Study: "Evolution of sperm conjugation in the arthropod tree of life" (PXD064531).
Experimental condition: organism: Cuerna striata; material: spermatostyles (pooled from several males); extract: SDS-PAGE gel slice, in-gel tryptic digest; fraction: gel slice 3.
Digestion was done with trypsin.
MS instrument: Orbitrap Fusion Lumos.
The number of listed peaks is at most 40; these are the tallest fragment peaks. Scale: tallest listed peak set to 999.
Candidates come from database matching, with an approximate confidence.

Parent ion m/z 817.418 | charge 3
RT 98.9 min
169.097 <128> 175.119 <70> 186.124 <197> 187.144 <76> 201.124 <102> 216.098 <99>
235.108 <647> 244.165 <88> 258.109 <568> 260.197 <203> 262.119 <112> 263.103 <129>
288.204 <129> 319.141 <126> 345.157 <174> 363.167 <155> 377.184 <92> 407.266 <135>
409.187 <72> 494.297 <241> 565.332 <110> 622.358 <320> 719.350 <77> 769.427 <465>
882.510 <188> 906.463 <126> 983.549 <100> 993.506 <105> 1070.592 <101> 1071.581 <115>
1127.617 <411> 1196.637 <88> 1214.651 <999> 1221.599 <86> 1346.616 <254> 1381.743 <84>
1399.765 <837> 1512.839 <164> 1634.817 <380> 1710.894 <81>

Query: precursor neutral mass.
Evaluating 3 × (m/z − 1.00728) gives 2449.232 Da.

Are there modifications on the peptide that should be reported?
Yes. Present: carbamidomethylation on K11.

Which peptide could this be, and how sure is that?
AADFGNFNTIK(cam)SGSTLFGASFLK, fairly confident

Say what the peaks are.
int(NT) (216.098), int(SF) (235.108), b3 (258.109), y2 (260.197), int(NF) (262.119), int(DF) (263.103), int(FGN) (319.141), int(FNT-H2O) (345.157), int(FNT) (363.167), y3 (407.266), y4 (494.297), y5 (565.332), y6 (622.358), y7 (769.427), y8 (882.510), y9 (983.549), y10 (1070.592), y11 (1127.617), y12-H2O (1196.637), y12 (1214.651), y13-H2O (1381.743), y13 (1399.765), y14 (1512.839), y16-NH3 (1710.894)